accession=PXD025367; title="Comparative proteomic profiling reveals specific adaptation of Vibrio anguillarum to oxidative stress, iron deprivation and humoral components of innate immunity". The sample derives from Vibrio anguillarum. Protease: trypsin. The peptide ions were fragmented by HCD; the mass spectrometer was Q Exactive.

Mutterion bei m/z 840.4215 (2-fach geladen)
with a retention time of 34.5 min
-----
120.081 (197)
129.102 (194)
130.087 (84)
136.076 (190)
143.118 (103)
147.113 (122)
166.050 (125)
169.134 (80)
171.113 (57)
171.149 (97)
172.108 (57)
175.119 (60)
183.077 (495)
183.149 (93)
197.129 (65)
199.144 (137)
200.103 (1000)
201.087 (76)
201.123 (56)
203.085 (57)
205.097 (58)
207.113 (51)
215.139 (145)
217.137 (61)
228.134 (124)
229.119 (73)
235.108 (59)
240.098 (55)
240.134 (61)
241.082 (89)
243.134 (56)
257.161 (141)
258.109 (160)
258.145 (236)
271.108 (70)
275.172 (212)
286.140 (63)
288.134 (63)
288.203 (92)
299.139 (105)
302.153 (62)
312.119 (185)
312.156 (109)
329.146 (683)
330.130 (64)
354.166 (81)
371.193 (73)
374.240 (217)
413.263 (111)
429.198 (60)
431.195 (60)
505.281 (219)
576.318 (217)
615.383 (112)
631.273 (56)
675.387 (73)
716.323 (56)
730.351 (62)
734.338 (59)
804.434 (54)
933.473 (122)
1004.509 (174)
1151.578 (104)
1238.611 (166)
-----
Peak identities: y1 = 147.113, y2 = 275.172, y3 = 374.240, y4 = 505.281, y5 = 576.318, y6 = 675.387, y7 = 804.434, y8 = 933.473, y9 = 1004.509, y10 = 1151.578, y11 = 1238.611, b2 = 200.103, b3 = 329.146, y1-H2O = 129.102, y1-NH3 = 130.087, y2-H2O = 257.161, y2-NH3 = 258.145, b2-NH3 = 183.077, b3-NH3 = 312.119, a2 = 172.108, VA-CO internal = 143.118, VA internal = 171.113, AE internal = 201.087, LS internal = 201.123, AM internal = 203.085, SF-CO internal = 207.113, EL-CO internal = 215.139, VQ internal = 228.134, EV internal = 229.119, SF internal = 235.108, QE-H2O internal = 240.098, EL internal = 243.134, QE internal = 258.109, VAM internal = 302.153, AEE internal = 330.130, QEL internal = 371.193, AEEV internal = 429.198, EVAM internal = 431.195, imm. F = 120.081
Call: AQELSFAEEVAMVQK - very strong
Modifications: none | Molecular formula: C73H118N18O25S | Precursor mass error: +2.9 ppm | Cleavages seen: 13 of 14 | Protein: Elongation factor Ts (tsf, A0ABD4QSC8) | Residues: 266-280